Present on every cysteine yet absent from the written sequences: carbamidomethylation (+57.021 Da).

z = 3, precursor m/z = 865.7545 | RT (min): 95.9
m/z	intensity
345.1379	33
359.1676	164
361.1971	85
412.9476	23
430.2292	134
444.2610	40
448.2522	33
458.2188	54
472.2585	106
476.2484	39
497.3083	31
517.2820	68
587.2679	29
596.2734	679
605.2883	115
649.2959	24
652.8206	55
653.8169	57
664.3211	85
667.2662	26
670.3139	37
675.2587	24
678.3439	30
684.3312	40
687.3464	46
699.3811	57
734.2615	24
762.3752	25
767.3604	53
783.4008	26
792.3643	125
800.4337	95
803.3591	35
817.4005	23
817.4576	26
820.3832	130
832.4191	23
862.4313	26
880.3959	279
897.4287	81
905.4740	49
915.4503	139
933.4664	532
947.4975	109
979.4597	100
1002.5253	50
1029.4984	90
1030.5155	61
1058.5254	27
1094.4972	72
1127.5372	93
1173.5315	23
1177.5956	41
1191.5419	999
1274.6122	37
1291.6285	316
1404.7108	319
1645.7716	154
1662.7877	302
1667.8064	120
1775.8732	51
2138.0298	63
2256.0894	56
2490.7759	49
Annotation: 361.1971 y2+ +WR, 517.2820 y4+ +GV, 664.3211 y5+ +M[+15.9949], 880.3959 y7+ +SE, 979.4597 y8+ +V, 1094.4972 y9+ +D, 1191.5419 y10+ +P, 596.2734 y10++, 652.8206 y11++ +I, 1662.7877 y14+ +PFN, 1775.8732 y15+ +I, 2138.0298 y18+ +FTN, 345.1379 b4+, 458.2188 b5+ +I, 605.2883 b6+ +F, 820.3832 b8+ +TN, 933.4664 b9+ +I, 1030.5155 b10+ +P, 1177.5956 b11+ +F, 1291.6285 b12+ +N, 1404.7108 b13+ +I, 1127.5372 y10-CH4SO+, 1173.5315 y10-H2O+, 587.2679 y10-H2O++, 1645.7716 y14-NH3+, 803.3591 b8-NH3+, 915.4503 b9-H2O+, 1274.6122 b12-NH3+, 430.2292 a5+, 905.4740 a9+, 1002.5253 a10+, 359.1676 internal PFN, 476.2484 internal IFTN, 675.2587 internal PDVSEM[+15.9949], 684.3312 internal PFNIPD
Ranked matches:
#1 ATDGIFTNIPFNIPDVSEM[+15.9949]GVWR, probability 99%
PTMs: oxidation on M19
Elemental formula: C117H175N29O36S
Precursor mass error: -2.3 ppm
Explained intensity: 79%
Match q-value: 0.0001
Measured neutral mass: 2594.242 Da

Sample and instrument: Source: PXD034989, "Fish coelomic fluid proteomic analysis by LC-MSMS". Digest: trypsin. Measurements were performed with timsTOF Pro as the instrument.